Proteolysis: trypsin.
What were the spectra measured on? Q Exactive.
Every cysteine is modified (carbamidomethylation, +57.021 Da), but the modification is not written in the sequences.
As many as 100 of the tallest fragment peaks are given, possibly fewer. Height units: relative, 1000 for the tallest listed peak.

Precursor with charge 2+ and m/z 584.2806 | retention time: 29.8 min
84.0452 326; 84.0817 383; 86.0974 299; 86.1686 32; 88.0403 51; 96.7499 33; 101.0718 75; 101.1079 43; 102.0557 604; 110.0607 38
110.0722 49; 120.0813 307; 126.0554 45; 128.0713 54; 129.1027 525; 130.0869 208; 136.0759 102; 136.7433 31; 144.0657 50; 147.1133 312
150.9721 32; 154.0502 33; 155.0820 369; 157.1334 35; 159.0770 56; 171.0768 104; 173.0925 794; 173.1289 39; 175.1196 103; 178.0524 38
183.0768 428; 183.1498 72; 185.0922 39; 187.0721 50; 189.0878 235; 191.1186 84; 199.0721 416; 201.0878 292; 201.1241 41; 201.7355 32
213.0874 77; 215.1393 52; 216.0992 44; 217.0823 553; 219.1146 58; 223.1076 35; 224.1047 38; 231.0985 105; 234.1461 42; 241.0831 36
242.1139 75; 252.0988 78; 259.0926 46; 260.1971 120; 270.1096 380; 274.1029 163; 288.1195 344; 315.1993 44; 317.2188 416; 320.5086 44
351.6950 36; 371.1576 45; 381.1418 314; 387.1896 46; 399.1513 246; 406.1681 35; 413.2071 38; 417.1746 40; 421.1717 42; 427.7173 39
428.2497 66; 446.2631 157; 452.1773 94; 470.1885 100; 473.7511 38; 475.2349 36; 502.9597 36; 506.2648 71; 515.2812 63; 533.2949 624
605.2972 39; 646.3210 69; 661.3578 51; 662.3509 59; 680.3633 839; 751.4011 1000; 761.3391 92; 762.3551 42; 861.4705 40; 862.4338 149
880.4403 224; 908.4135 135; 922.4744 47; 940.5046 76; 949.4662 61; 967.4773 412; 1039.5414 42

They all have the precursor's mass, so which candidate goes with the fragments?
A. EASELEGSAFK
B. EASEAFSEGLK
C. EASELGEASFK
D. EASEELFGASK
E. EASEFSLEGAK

B fits best.

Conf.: confident
Assigned peaks:
- y1, 147.1133
- y2, 260.1971
- y3, 317.2188
- y4, 446.2631
- y5, 533.2949
- y6, 680.3633
- y7, 751.4011
- y8, 880.4403
- y9, 967.4773
- b2, 201.0878
- b3, 288.1195
- y1-H2O, 129.1027
- y1-NH3, 130.0869
- y4-H2O, 428.2497
- y5-H2O, 515.2812
- y6-H2O, 662.3509
- y8-H2O, 862.4338
- y9-H2O, 949.4662
- y9-H2O(2+), 475.2349
- b2-H2O, 183.0768
- b3-H2O, 270.1096
- b4-H2O, 399.1513
- b5-H2O, 470.1885
- a1, 102.0557
- a2, 173.0925
- int. AS, 159.0770
- int. EG, 187.0721
- int. SE-CO, 189.0878
- int. AF-CO, 191.1186
- int. SE-H2O, 199.0721
- int. SE, 217.0823
- int. AF, 219.1146
- int. SEG, 274.1029
- int. SEGL, 387.1896
- int. FSEG, 421.1717
- immonium E-H2O, 84.0452
- immonium K-NH3, 84.0817
- immonium L/I, 86.0974
- immonium K, 101.1079
- immonium F, 120.0813